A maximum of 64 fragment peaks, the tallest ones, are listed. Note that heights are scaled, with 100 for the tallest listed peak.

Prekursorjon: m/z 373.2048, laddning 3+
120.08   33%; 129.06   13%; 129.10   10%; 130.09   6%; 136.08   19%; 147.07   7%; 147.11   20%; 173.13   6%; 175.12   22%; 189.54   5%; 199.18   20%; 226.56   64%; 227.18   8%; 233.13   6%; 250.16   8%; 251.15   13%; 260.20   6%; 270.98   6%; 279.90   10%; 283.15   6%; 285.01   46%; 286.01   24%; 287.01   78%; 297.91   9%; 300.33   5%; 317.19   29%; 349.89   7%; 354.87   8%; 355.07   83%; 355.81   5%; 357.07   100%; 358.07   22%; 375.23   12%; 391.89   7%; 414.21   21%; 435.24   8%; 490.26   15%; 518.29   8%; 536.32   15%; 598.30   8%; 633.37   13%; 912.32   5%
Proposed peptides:
* IHYITDSIR (0.90)
PTMs: none
Calculated mass: 1116.5928 Da
Precursor error: -0.2 ppm
Matched intensity: 12%
Cleavages seen: 5 of 8
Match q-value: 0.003
Order not fixed by the main ion series: I1-H2, I4-T5, S7-I8
Fragment ions: Y immonium at 136.08; y1 at 175.12; b2 at 251.15; y3 at 375.23; b3 at 414.21; y4 at 490.26

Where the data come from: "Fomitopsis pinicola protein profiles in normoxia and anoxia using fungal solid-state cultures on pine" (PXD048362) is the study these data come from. Organism(s): Fomitopsis pinicola. Proteins run briefly into SDS-PAGE, excised as a single band, trypsin digested; peptides analysed by LC-MS/MS on an Orbitrap (Q-Exactive HF / Exploris 480). Enzymatic digestion was performed using trypsin. Data were collected on Orbitrap Exploris 480.